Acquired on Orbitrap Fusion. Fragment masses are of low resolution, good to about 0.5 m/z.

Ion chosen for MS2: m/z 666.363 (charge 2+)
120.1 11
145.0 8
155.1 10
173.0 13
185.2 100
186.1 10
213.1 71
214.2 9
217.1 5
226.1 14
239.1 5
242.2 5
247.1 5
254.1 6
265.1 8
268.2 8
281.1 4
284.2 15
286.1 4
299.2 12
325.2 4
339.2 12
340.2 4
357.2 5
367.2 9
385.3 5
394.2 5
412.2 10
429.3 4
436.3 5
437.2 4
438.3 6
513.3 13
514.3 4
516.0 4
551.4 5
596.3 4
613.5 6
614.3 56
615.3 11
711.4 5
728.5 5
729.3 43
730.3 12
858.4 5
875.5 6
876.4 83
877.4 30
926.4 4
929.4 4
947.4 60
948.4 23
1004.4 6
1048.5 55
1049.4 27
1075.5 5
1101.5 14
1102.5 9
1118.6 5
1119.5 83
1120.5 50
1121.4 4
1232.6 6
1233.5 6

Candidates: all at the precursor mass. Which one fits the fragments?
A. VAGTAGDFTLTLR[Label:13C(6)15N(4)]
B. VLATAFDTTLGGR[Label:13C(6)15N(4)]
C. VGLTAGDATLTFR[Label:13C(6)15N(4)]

Choose B, VLATAFDTTLGGR[Label:13C(6)15N(4)].

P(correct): 99%
Explained peaks:
ion	m/z
y(2)	242.2
y(3)	299.2
y(4)	412.2
y(5)	513.3
y(6)	614.3
y(7)	729.3
y(8)	876.4
y(9)	947.4
y(10)	1048.5
y(11)	1119.5
y(12)	1232.6
b(2)	213.1
b(3)	284.2
b(4)	385.3
y(3)-H2O	281.1
y(4)-H2O	394.2
y(6)-H2O	596.3
y(7)-H2O	711.4
y(8)-H2O	858.4
y(9)-H2O	929.4
y(11)-H2O	1101.5
b(4)-H2O	367.2
b(5)-H2O	438.3
a(4)	357.2
a(2) or y(1)	185.2
immonium F	120.1
y(5) 13C	514.3
y(6) 13C	615.3
y(7) 13C	730.3
y(8) 13C	877.4
y(9) 13C	948.4
y(10) 13C	1049.4
y(11) 13C	1120.5
y(12) 13C	1233.5